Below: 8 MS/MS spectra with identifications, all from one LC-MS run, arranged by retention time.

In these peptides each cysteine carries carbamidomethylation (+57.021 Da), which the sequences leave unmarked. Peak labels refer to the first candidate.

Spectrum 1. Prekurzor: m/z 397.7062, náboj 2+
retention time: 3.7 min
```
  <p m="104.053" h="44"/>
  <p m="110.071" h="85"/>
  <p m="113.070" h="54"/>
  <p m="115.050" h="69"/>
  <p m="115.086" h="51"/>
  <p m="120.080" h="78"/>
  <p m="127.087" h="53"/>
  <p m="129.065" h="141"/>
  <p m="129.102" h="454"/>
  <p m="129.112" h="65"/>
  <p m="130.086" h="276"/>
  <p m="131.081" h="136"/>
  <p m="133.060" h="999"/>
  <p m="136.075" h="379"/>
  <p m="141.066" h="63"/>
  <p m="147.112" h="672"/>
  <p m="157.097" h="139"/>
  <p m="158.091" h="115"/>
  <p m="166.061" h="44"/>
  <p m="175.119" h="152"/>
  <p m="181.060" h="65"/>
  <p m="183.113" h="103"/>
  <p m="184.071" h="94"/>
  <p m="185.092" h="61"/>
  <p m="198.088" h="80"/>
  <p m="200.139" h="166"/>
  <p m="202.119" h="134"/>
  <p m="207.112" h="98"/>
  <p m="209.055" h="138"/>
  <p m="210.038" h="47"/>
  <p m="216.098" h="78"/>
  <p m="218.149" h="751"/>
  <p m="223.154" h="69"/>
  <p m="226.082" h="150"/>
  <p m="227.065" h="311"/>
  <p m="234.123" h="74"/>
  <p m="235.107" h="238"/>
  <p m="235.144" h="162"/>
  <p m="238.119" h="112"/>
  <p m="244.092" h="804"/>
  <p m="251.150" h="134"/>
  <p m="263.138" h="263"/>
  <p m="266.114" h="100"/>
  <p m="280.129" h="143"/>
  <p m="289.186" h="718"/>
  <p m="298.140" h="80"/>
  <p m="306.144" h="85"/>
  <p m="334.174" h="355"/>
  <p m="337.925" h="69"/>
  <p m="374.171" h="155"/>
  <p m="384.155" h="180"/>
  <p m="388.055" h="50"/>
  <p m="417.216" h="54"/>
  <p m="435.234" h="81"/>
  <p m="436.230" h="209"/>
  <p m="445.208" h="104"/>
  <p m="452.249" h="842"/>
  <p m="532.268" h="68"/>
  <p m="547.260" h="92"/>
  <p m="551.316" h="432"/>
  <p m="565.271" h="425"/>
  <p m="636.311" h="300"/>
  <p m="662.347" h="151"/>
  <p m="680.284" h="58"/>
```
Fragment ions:
129.102 → y1-H2O+
130.086 → y1-NH3+
136.075 → imm. Y
147.112 → y1+
200.139 → y2-H2O+
207.112 → int. YA-CO
216.098 → a2+
218.149 → y2+
226.082 → b2-H2O+
227.065 → b2-NH3+
235.107 → int. YA
235.144 → int. VY-CO
244.092 → b2+
263.138 → int. VY
289.186 → y3+
306.144 → int. YAA
334.174 → int. VYA
452.249 → y4+
551.316 → y5+
662.347 → y6-NH3+
Putative IDs:
* DQVYAAK, probability 0.99
Modified residues: none | Order not fixed by the main ion series: D1-Q2

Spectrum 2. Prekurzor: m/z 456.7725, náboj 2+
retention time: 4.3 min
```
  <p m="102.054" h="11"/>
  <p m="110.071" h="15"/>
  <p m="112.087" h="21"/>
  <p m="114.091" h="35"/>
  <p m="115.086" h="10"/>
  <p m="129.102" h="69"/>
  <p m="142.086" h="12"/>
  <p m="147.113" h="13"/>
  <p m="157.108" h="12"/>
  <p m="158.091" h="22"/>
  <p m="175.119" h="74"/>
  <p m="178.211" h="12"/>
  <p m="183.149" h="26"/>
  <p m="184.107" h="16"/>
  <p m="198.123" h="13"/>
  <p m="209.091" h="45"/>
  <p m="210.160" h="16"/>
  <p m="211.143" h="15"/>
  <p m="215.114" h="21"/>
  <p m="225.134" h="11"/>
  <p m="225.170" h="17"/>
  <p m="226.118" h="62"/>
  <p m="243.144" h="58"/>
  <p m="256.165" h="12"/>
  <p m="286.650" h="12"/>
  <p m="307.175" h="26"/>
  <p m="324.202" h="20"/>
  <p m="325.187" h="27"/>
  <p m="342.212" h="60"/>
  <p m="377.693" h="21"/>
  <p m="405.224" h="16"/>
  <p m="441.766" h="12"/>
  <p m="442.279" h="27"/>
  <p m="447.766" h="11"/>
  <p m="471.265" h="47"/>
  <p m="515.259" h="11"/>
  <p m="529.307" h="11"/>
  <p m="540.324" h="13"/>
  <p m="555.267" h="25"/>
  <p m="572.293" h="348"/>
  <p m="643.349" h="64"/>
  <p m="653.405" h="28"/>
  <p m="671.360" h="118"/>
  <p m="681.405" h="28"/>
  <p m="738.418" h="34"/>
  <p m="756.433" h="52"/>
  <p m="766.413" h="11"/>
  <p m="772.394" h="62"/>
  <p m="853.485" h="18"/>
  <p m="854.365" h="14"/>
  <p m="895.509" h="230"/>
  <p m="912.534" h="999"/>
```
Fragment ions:
112.087 → imm. R-NH3
157.108 → y1-H2O+
158.091 → y1-NH3+
175.119 → y1+
215.114 → y2-NH3+
442.279 → y4+
447.766 → parent-H2O++
471.265 → b4+
529.307 → y5+
643.349 → y6+
653.405 → a6+
681.405 → b6+
738.418 → b7+
756.433 → y7+
912.534 → parent+
Putative IDs:
* RLNSPIGR, probability 0.90
Modified residues: none | Order not fixed by the main ion series: P5-I6

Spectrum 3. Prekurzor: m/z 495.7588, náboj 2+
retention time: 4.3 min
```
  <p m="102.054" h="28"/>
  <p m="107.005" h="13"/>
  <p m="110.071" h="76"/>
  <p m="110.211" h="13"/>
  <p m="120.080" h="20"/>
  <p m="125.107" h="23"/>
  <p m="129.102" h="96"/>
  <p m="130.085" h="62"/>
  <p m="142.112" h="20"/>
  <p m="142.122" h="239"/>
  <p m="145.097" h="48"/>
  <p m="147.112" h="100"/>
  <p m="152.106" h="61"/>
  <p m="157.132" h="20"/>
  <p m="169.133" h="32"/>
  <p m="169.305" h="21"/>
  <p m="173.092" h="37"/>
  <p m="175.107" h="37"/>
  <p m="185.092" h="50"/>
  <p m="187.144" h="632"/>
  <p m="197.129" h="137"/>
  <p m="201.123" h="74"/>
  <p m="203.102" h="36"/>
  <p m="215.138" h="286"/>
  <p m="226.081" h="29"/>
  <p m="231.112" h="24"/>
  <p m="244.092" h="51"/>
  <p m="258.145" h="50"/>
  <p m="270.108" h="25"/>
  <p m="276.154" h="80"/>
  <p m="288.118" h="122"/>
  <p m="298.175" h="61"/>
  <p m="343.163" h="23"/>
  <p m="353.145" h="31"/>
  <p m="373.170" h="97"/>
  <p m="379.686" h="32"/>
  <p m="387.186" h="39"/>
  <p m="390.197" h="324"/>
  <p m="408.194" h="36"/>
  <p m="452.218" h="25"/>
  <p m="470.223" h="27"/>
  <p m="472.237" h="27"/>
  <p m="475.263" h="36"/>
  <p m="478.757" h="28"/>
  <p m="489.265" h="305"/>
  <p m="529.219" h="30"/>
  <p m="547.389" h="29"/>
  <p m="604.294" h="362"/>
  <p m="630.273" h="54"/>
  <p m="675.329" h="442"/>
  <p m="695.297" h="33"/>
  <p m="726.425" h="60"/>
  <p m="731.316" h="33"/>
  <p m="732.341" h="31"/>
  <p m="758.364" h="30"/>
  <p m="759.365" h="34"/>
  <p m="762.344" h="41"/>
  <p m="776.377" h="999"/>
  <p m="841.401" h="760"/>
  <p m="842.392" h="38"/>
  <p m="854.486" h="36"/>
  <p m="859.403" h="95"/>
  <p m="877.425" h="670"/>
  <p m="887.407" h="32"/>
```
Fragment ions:
102.054 → imm. E
129.102 → y1-H2O+
130.085 → y1-NH3+
145.097 → int. TA-CO
147.112 → y1+
173.092 → int. TA
175.107 → int. TT-CO
185.092 → int. TT-H2O
187.144 → a2+
197.129 → b2-H2O+
203.102 → int. TT
215.138 → b2+
226.081 → int. NE-H2O
244.092 → int. NE
258.145 → y2-H2O+
270.108 → int. TAD-H2O
276.154 → y2+
288.118 → int. TAD
298.175 → b3-H2O+
343.163 → int. VNE
373.170 → y3-NH3+
379.686 → y7-H2O++
387.186 → int. TADV
390.197 → y3+
472.237 → y4-NH3+
489.265 → y4+
604.294 → y5+
675.329 → y6+
758.364 → y7-H2O+
776.377 → y7+
877.425 → y8+
Putative IDs:
* ITTADVNEK, probability 0.99
Modified residues: none | Order not fixed by the main ion series: none

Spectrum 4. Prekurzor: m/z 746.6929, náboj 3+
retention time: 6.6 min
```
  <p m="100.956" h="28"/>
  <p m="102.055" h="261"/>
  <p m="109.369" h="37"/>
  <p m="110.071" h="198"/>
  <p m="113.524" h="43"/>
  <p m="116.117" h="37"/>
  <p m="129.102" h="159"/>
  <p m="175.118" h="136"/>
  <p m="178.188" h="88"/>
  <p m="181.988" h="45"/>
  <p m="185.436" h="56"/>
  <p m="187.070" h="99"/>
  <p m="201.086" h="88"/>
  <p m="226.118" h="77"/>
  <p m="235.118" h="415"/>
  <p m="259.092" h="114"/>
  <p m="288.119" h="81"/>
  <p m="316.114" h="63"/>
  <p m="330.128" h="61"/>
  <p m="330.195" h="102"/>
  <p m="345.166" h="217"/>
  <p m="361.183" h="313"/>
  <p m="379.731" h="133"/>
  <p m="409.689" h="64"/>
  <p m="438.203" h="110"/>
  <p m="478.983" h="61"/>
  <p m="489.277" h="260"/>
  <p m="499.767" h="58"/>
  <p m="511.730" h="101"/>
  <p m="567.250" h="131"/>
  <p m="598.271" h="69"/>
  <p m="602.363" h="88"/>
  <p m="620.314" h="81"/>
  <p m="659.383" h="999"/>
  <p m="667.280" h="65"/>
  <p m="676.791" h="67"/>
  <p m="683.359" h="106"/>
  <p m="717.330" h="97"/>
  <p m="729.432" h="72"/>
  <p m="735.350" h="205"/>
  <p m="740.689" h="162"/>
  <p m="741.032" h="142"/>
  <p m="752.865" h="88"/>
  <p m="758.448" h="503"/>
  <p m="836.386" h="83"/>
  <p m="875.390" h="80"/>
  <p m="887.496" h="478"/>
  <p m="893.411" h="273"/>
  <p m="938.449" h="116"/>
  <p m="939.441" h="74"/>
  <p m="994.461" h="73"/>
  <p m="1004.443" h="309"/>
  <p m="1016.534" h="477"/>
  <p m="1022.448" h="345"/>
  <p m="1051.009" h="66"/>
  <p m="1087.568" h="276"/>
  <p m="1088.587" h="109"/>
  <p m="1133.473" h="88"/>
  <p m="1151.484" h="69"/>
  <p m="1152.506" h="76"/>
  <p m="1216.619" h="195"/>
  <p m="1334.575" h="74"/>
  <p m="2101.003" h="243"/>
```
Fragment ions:
102.055 → imm. E
110.071 → imm. H
175.118 → y1+
187.070 → int. GE
201.086 → int. EA
226.118 → int. PQ
235.118 → b2+
259.092 → int. EE
288.119 → int. TGE
316.114 → int. GEE
330.128 → int. EEA
330.195 → y6++
345.166 → b3-H2O+
361.183 → y3+
379.731 → y7++
409.689 → b8-H2O++
438.203 → b9-H2O++
489.277 → y4+
499.767 → y9-H2O++
511.730 → b10++
567.250 → b11-H2O++
602.363 → y5+
620.314 → b6+
659.383 → y6+
667.280 → b13-H2O++
717.330 → b7-H2O+
735.350 → b7+
740.689 → parent-H2O+++
758.448 → y7+
836.386 → b8+
875.390 → b17++
887.496 → y8+
893.411 → b9+
938.449 → y18++
939.441 → b18++
994.461 → a10+
1004.443 → b10-H2O+
1016.534 → y9+
1022.448 → b10+
1051.009 → y20++
1087.568 → y10+
1133.473 → b11-H2O+
1151.484 → b11+
1216.619 → y11+
2101.003 → y20+
Putative IDs:
* HPQGSLDTGEEAEEVGLKGER, probability 0.99
Modified residues: none | Order not fixed by the main ion series: G4-L6, G19-E20

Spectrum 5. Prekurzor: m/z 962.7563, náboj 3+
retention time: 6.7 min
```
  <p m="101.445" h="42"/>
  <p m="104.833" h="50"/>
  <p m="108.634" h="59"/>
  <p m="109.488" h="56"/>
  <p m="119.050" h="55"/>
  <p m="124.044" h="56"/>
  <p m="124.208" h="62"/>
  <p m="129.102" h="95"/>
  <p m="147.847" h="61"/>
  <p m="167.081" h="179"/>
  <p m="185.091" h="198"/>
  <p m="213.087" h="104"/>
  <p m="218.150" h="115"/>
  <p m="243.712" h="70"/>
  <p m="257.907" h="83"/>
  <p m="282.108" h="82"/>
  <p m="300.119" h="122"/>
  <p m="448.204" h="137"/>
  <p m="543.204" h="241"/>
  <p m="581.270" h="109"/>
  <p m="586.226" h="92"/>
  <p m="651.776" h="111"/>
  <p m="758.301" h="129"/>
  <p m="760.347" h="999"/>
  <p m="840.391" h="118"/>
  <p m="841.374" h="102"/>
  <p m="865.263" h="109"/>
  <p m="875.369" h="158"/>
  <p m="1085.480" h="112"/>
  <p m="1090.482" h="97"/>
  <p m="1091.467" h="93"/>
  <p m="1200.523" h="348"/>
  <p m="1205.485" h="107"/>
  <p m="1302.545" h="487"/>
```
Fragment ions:
129.102 → y1-H2O+
167.081 → int. PS-H2O
185.091 → int. PS
213.087 → int. DP
218.150 → y2+
282.108 → int. SDP-H2O
300.119 → int. SDP
448.204 → y4+
543.204 → int. PDSQD
581.270 → b5+
651.776 → y12++
760.347 → y7+
840.391 → b8+
841.374 → b17++
875.369 → y8+
1085.480 → b11+
1090.482 → y10+
1200.523 → b12+
1205.485 → y11+
1302.545 → y12+
Putative IDs:
* ENSLHSATTGSDPSLSPDSQDPSQDDAK, probability 0.90
Modified residues: none | Order not fixed by the main ion series: E1-H5, S6-T8, T9-S11, P13-S16, S19-Q20, P22-Q24, A27-K28

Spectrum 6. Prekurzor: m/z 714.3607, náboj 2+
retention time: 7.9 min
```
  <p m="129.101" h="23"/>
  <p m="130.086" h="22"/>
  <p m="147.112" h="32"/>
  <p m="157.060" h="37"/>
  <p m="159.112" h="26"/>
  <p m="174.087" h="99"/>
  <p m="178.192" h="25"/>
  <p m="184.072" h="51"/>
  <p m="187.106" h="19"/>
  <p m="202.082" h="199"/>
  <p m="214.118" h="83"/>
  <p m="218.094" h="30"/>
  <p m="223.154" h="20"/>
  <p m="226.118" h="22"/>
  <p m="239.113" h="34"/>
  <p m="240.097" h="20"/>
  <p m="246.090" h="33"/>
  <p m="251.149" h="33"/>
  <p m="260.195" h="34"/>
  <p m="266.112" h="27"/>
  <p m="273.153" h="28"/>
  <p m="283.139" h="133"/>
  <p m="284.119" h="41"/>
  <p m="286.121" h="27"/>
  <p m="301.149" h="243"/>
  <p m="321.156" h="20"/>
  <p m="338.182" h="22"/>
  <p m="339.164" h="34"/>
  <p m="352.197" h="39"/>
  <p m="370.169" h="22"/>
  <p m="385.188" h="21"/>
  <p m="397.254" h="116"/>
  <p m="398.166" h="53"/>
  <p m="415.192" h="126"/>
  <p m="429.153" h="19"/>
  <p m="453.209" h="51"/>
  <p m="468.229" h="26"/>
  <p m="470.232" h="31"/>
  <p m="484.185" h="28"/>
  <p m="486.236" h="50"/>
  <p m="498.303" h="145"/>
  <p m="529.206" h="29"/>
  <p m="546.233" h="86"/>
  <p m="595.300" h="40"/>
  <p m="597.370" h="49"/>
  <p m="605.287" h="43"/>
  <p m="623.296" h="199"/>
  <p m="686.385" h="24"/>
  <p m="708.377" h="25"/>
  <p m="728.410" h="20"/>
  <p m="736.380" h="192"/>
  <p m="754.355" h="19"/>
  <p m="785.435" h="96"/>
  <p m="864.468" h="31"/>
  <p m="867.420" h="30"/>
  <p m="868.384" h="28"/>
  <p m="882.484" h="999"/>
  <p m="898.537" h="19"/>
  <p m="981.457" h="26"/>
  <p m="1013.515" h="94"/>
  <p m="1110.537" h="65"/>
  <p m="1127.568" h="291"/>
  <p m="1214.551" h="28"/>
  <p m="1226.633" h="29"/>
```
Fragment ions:
129.101 → y1-H2O+
130.086 → y1-NH3+
147.112 → y1+
159.112 → int. SV-CO
174.087 → a2+
184.072 → b2-H2O+
187.106 → int. SV
202.082 → b2+
214.118 → int. VN
218.094 → int. NM-CO
223.154 → int. HI-CO
239.113 → int. TH
246.090 → int. NM
251.149 → int. HI
260.195 → y2+
273.153 → a3+
283.139 → b3-H2O+
286.121 → int. MPG
301.149 → b3+
338.182 → int. VTH
352.197 → int. THI
385.188 → int. PGMV
397.254 → y3+
398.166 → b4-NH3+
415.192 → b4+
486.236 → int. PGMVT
498.303 → y4+
529.206 → b5-NH3+
546.233 → b5+
597.370 → y5+
623.296 → int. PGMVTH
728.410 → y6+
785.435 → y7+
864.468 → y8-H2O+
882.484 → y8+
1013.515 → y9+
1110.537 → y10-NH3+
1127.568 → y10+
1226.633 → y11+
Putative IDs:
* NSVNMPGMVTHIK, probability 0.99
Modified residues: none | Order not fixed by the main ion series: N1-S2

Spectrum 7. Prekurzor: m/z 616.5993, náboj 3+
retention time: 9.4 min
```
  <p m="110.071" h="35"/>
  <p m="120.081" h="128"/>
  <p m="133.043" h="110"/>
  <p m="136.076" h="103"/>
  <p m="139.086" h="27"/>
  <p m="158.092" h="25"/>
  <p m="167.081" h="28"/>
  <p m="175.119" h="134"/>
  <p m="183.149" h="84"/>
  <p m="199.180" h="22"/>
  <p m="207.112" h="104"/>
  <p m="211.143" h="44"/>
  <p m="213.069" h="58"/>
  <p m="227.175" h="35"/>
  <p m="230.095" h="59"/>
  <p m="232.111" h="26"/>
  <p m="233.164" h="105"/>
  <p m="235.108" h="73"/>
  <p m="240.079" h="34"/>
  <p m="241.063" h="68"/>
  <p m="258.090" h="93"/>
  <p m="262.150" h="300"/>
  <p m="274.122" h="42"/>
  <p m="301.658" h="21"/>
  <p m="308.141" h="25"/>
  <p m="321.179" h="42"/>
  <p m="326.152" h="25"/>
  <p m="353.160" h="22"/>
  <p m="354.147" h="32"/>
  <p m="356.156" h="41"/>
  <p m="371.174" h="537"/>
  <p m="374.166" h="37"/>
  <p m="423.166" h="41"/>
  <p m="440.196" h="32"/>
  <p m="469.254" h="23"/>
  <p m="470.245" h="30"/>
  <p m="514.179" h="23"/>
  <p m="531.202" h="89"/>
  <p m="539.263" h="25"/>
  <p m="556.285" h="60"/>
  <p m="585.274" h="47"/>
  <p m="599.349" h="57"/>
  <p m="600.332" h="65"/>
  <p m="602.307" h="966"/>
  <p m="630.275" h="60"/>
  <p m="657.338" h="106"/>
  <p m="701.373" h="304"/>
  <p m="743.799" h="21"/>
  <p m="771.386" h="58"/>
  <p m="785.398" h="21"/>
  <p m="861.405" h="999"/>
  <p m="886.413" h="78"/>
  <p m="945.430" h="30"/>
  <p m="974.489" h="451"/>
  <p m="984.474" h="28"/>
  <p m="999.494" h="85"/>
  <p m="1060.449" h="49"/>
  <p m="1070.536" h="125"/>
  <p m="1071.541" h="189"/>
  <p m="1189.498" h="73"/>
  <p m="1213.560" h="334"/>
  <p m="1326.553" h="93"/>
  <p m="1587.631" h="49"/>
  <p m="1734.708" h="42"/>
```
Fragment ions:
110.071 → imm. H
120.081 → imm. F
133.043 → imm. C(cam)
158.092 → y1-NH3+
175.119 → y1+
233.164 → a2+
469.254 → y3+
539.263 → y4-NH3+
556.285 → y4+
657.338 → y5+
743.799 → y11++
785.398 → y6+
945.430 → y7+
1060.449 → y8+
1189.498 → y9+
1326.553 → y10+
1587.631 → y12+
1734.708 → y13+
Putative IDs:
* LFTCHEDCQTSFFR, probability 0.90
Modified residues: only the fixed ones | Order not fixed by the main ion series: none

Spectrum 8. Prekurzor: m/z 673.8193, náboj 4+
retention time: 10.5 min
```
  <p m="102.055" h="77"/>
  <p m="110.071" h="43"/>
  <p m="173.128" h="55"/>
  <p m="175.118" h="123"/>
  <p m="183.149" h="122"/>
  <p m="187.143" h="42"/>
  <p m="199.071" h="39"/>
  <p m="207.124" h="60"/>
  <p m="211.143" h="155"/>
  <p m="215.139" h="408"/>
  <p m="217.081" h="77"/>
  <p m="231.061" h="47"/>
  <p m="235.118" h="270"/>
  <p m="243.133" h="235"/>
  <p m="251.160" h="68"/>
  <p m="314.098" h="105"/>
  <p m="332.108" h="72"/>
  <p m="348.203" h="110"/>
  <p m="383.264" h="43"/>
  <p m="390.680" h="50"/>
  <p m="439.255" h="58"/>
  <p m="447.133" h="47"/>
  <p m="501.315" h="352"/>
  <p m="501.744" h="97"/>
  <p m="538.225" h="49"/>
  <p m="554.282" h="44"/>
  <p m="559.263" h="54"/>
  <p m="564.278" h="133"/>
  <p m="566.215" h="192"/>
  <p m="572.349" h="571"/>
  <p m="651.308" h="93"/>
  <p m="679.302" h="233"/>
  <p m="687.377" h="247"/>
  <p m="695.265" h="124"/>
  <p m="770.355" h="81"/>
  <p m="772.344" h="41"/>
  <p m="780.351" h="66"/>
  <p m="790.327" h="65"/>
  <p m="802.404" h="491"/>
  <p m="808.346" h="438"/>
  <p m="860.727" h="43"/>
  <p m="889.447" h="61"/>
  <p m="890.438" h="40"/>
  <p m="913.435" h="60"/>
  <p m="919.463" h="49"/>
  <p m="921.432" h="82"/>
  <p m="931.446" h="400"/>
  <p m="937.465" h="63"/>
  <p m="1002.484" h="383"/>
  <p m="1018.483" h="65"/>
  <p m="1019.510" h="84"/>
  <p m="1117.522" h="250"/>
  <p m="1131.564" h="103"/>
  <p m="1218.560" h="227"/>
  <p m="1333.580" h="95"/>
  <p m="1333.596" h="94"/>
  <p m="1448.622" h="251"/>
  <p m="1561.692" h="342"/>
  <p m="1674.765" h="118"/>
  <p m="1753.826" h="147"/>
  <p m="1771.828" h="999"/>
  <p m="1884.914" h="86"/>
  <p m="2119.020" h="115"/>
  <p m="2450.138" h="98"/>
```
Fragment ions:
102.055 → imm. E
110.071 → imm. H
175.118 → y1+
183.149 → int. IP-CO
199.071 → int. SE-H2O
207.124 → int. PH-CO
211.143 → int. IP
215.139 → a2+
217.081 → int. SE
231.061 → int. DD
235.118 → int. PH
243.133 → b2+
251.160 → y4++
314.098 → int. EDS-H2O
332.108 → int. EDS
348.203 → int. PHI
439.255 → int. PLID
447.133 → int. DDTD
501.315 → y4+
501.744 → y9++
554.282 → int. PLIDD
559.263 → y10++
572.349 → y5+
687.377 → y6+
772.344 → y14-H2O++
780.351 → a7+
790.327 → b7-H2O+
802.404 → y7+
808.346 → b7+
913.435 → y8-H2O+
921.432 → b8+
931.446 → y8+
1002.484 → y9+
1018.483 → b9+
1131.564 → b10+
1218.560 → y11+
1333.580 → y12+
1448.622 → y13+
1561.692 → y14+
1674.765 → y15+
1753.826 → y16-H2O+
1771.828 → y16+
1884.914 → y17+
2119.020 → y19+
2450.138 → y22+
Putative IDs:
* IEDSEPHIPLIDDTDAEDDAPTKR, probability 0.99
Modified residues: none | Order not fixed by the main ion series: I1-E2, D3-E5, P6-H7, P21-K23

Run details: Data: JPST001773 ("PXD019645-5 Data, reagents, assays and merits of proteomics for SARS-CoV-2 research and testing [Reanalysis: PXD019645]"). Digestion of the proteins employed trypsin. Mass spectrometer used: Orbitrap Fusion Lumos.